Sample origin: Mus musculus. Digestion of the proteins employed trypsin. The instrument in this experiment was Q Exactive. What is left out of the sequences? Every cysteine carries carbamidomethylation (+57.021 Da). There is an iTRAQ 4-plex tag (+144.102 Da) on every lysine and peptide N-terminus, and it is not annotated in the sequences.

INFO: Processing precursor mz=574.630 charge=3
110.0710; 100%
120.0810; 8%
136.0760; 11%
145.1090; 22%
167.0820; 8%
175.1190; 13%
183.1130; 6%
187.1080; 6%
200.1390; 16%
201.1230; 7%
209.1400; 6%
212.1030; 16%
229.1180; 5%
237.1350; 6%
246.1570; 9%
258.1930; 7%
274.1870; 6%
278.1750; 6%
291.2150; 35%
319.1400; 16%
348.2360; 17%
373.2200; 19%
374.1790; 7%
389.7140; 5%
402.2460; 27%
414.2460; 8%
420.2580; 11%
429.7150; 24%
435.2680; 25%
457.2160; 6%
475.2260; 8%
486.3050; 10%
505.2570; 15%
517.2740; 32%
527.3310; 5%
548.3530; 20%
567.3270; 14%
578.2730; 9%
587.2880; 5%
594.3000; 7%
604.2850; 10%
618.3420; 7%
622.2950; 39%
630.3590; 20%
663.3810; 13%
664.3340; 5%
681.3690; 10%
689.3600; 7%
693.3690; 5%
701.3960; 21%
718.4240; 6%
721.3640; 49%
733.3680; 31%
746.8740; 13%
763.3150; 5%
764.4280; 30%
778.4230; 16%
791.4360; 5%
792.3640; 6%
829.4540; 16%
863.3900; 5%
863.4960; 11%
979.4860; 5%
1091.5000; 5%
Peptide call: VTCIDPNPNFEK
Confidence in the match: secure
Modifications: only the fixed ones | Molecular formula: C70[13C]6H120N18[15N]2O23S | Monoisotopic mass: 1720.8698 Da | Explained intensity: 22% | Bond coverage: 8 of 11 | Observed mass: 1720.868 Da | Residues whose order the peaks leave open: V1-C3, P6-N7
Labelled peaks:
  291.2150 y1
  420.2580 y2
  567.3270 y3
  681.3690 y4
  778.4230 y5
  389.7140 y5^2+
  505.2570 b3
  618.3420 b4
  733.3680 b5
  274.1870 y1-NH3
  402.2460 y2-H2O
  120.0810 immonium F
  145.1090 intact tag